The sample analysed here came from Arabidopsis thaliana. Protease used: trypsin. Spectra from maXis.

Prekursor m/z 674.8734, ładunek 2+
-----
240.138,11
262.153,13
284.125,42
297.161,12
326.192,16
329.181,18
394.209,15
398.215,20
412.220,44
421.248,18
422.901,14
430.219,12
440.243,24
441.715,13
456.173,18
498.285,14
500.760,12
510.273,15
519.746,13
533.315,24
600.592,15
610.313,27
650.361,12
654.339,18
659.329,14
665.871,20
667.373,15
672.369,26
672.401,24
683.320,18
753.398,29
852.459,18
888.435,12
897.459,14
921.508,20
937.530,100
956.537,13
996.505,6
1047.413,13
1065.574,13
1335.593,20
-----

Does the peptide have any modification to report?
None.

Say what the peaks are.
284.125 → b3
394.209 → b4-H2O
398.215 → y3
412.220 → b4
533.315 → y9^2
665.871 → p-H2O^2
753.398 → b7
852.459 → b8
937.530 → y8
1065.574 → b10

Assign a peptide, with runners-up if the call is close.
PGEKPMIVVNHK [firm]

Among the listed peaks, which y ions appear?
y3, y8 and y9.

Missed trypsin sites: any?
No site was missed.

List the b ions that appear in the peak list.
b3, b4, b7, b8 and b10.